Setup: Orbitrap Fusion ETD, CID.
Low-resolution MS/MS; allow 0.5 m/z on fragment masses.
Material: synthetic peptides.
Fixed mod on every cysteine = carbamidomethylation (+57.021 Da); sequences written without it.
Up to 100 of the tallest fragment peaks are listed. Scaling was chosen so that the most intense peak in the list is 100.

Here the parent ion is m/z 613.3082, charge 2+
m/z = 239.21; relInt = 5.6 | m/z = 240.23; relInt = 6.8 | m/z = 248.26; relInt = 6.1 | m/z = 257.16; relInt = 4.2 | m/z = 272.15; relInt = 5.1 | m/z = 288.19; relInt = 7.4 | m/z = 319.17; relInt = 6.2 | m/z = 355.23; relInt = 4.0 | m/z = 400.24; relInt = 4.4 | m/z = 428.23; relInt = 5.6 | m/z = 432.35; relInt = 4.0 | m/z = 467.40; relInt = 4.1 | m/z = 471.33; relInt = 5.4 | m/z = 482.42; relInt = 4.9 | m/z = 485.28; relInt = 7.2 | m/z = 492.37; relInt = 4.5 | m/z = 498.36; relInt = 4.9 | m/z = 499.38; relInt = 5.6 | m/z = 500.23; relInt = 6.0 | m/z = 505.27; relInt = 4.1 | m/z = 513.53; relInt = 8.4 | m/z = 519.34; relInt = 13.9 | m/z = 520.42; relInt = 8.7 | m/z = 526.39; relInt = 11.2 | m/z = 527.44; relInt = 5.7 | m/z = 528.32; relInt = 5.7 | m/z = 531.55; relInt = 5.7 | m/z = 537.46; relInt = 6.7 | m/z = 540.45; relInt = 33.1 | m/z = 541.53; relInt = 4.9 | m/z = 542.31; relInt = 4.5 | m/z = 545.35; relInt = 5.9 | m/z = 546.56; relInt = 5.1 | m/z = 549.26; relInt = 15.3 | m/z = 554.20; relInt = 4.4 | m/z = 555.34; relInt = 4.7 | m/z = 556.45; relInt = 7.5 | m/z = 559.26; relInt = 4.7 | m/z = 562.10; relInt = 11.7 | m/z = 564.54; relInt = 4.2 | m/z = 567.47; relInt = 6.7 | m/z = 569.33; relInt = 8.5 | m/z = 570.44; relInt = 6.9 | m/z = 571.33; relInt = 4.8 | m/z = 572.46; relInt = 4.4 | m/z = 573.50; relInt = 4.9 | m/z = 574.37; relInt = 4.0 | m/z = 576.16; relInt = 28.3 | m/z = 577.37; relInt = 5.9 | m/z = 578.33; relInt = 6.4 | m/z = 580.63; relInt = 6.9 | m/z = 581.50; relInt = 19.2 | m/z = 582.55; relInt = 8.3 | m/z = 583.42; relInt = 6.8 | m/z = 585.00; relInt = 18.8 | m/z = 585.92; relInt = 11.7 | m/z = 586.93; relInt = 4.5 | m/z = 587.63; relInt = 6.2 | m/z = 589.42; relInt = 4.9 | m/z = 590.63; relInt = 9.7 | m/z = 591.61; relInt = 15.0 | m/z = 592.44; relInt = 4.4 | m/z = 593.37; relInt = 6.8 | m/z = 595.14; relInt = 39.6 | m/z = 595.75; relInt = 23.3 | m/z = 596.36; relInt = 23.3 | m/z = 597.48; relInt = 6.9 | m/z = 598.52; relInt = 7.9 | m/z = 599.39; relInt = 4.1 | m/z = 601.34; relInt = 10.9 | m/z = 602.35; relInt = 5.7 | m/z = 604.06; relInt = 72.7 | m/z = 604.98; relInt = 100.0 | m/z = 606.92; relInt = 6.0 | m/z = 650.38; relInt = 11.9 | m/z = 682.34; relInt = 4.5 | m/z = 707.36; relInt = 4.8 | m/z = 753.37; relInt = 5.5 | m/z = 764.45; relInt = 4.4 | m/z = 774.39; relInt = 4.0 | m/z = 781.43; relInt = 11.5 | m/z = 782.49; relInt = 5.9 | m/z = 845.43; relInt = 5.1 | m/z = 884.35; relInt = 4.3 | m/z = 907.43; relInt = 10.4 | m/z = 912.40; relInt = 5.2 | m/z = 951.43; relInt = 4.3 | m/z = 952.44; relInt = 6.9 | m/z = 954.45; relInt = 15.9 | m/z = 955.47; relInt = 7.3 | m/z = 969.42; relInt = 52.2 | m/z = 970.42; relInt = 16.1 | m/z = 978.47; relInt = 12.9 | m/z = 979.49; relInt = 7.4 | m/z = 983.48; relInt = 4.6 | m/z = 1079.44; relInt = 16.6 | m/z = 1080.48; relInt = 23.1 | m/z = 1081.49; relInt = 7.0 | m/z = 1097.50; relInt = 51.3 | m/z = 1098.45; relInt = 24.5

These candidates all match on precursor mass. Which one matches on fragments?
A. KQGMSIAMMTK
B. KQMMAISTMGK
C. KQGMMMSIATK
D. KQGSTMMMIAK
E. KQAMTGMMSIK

Candidate C: KQGMMMSIATK. Ion types: b and y; matched: 12 for A, 11 for B, 19 for C, 10 for D and 7 for E.

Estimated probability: 0.99
Fragment matches: 604.06 is precursor-H2O 2+ | 969.42 is y(9) | 1097.50 is y(10) | 540.45 is b(10) 2+ or y(10)-H2O 2+ | 576.16 is b(5) | 1098.45 is y(10) isotope | 1080.48 is y(10)-NH3 | 1079.44 is b(10) | 970.42 is y(9) isotope | 549.26 is y(10) 2+ | 519.34 is y(5) | 978.47 is b(9) | 650.38 is y(6) | 781.43 is y(7) | 907.43 is b(8) | 979.49 is b(9) isotope | 1081.49 is y(10)-NH3 isotope | 952.44 is y(9)-NH3 | 240.23 is b(2)-NH3 | 319.17 is y(3) | 248.26 is y(2) | 782.49 is y(7) isotope | 239.21 is b(2)-H2O | 428.23 is b(4)-NH3 | 912.40 is y(8) | 707.36 is b(6) | 559.26 is b(5)-NH3 | 951.43 is y(9)-H2O | 257.16 is b(2) | 432.35 is y(4)